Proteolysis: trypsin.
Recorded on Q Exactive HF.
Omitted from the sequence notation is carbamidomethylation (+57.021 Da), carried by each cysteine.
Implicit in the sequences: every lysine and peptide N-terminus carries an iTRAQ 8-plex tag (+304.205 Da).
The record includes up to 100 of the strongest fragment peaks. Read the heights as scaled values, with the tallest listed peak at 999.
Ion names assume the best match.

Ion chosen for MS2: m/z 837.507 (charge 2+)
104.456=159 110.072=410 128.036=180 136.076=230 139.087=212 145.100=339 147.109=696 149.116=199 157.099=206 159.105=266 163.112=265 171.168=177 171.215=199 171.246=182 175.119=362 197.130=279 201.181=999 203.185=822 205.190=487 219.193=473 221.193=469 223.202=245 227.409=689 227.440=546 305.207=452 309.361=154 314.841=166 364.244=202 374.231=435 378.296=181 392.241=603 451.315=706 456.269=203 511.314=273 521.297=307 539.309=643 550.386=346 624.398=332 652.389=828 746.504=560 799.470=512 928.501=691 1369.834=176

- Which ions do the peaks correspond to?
  y(1)+ (451.315), y(2)+ (550.386), y(4)+ (746.504), b(1)+ (392.241), b(2)+ (539.309), b(3)+ (652.389), b(5)+ (928.501), b(2)-H2O+ (521.297), a(1)+ (364.244), a(2)+ (511.314), a(3)+ (624.398)

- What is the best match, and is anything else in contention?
  #1 SFLFEPVVK (prob. 99%)